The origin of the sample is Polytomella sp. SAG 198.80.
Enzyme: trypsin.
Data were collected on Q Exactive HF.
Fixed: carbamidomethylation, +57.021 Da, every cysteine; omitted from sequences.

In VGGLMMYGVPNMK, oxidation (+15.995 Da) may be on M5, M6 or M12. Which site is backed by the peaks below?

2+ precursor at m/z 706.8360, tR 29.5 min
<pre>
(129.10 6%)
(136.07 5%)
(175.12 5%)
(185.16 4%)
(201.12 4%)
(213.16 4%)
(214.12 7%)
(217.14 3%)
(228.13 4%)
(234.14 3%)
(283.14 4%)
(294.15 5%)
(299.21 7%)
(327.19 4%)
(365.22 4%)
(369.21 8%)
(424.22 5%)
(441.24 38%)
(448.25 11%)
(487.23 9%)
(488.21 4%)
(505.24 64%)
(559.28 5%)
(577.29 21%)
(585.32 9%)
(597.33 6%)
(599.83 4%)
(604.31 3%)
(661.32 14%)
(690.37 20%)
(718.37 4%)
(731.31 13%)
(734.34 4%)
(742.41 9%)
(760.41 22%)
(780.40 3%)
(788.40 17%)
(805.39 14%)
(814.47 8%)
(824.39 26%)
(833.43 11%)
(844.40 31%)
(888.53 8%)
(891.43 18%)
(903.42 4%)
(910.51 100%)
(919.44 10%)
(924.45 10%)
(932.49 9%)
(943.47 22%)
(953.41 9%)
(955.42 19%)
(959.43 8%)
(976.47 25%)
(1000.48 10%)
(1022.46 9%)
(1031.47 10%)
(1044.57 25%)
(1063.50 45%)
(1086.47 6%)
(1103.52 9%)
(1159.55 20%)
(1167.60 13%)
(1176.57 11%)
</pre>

Agreement with y4 at 505.24, y6 at 661.32 and y7 at 824.39 is found for M12 but not for M6. The ions y4 at 505.24, y7 at 824.39 and y8 at 955.42 fit M12 and not M5. Position of the modification: M12. Written out: VGGLMMYGVPNM(ox)K.

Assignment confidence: high
Assigned peaks:
129.10: a2
136.07: imm. Y
214.12: b3
294.15: y2
441.24: y4-CH4SO
487.23: y4-H2O
488.21: y4-NH3
505.24: y4
604.31: y5
661.32: y6
824.39: y7
891.43: y8-CH4SO
955.42: y8
1086.47: y9